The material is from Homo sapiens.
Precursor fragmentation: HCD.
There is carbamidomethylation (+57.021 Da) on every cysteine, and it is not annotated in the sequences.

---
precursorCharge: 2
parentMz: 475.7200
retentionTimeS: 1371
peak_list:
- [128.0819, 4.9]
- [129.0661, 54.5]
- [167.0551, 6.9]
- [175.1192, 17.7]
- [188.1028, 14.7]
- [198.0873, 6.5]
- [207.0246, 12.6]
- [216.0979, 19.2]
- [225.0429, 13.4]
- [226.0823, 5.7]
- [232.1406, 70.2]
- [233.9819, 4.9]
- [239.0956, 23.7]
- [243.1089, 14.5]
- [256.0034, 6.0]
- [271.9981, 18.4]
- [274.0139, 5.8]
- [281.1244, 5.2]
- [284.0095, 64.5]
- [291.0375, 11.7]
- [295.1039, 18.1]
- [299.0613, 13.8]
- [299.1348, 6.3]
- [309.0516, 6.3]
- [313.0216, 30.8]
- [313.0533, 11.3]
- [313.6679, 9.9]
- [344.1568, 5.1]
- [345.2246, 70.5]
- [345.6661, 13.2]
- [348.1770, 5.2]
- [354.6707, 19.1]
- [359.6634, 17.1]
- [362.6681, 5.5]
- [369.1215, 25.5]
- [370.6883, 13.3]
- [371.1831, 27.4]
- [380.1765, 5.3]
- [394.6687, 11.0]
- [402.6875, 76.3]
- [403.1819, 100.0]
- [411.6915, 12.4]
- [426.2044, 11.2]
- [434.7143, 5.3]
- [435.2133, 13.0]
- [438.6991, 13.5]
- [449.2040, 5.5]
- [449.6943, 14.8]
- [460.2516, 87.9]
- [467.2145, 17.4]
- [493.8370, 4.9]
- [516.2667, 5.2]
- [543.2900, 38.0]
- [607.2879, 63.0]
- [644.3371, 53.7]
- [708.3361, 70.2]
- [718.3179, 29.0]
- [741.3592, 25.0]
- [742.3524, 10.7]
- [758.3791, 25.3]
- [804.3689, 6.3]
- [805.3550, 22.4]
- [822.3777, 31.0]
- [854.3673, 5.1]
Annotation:
* 175.1192 = y1
* 232.1406 = y2
* 345.2246 = y3
* 460.2516 = y4
* 607.2879 = y5
* 708.3361 = y6
* 354.6707 = y6^2
* 822.3777 = y7
* 411.6915 = y7^2
* 129.0661 = b2
* 243.1089 = b3
* 344.1568 = b4
* 543.2900 = y5-CH4SO
* 644.3371 = y6-CH4SO
* 345.6661 = y6-H2O^2
* 758.3791 = y7-CH4SO
* 804.3689 = y7-H2O
* 805.3550 = y7-NH3
* 402.6875 = y7-H2O^2
* 403.1819 = y7-NH3^2
* 438.6991 = y8-NH3^2
* 226.0823 = b3-NH3
* 188.1028 = internal NT-CO
* 198.0873 = internal NT-H2O
* 216.0979 = internal NT
Possible peptides:
1. GANTM(+15.99)DIGR [0.90]
Modifications: oxidation on M5 | Formula: C36H63N13O15S | Calculated monoisotopic mass: 949.4287 Da | Error: -3.5 ppm | Explained intensity: 63% | Source protein: 2-hydroxyacyl-CoA lyase 1 (HACL1, Q9UJ83) | Measured neutral mass: 949.425 Da | Order not fixed by the main ion series: G1-A2